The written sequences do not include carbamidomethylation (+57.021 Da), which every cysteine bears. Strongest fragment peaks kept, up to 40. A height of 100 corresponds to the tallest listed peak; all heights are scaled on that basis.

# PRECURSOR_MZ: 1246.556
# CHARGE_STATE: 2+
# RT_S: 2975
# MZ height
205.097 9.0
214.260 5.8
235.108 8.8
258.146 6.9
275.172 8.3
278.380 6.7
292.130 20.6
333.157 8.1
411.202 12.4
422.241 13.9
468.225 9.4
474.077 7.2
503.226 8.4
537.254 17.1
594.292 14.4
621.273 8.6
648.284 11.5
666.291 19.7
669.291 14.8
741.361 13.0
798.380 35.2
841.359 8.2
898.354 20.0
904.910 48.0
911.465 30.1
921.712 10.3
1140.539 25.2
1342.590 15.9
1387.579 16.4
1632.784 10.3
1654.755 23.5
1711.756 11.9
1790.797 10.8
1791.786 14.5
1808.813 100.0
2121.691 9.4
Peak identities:
275.172 y2
422.241 y3
594.292 y5
741.361 y6
798.380 y7
911.465 y8
1140.539 y10
1342.590 y12
1654.755 y15
1711.756 y16
1808.813 y17
904.910 y17 2+
235.108 b2
292.130 b3
258.146 y2-NH3
1790.797 y17-H2O
1791.786 y17-NH3
666.291 b7-H2O
205.097 internal GF
333.157 internal AGFG
Best match: YAGFGSTPGPSQSDNDLGFGDFQK
Match probability: 99%
Runners-up: n/a
PTMs: none
Matched intensity: 71%
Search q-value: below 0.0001

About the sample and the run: Source organism: Fusarium graminearum. Experimental condition: extract: stress granule-enriched fraction. Proteolysis: trypsin. Spectra from Q Exactive.